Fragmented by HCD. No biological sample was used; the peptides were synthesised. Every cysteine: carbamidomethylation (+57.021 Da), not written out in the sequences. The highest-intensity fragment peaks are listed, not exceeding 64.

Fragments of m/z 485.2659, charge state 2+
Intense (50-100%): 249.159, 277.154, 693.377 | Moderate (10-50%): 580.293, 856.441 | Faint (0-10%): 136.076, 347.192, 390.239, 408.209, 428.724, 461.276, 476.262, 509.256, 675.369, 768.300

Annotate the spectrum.
y4 408.209; y5 +T 509.256; y6 +A 580.293; y7 +L 693.377; y7^2 347.192; y8 +Y 856.441; y8^2 428.724; b2 +IY 277.154; b3 +L 390.239; b4 +A 461.276; y7-H2O 675.369; a2 249.159; prec-H2O^2 476.262; Imm-Y 136.076

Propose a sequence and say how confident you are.
IYLATSSSK - 99%

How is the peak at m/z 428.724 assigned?
m/z 428.724 is due to y8^2, that is, the last 8 residues (YLATSSSK), charge 2+.

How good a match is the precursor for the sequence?
Calc. m/z 485.2662, error -0.6 ppm.

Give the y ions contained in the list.
y4, y5, y6, y7 and y8.

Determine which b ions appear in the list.
b2, b3 and b4.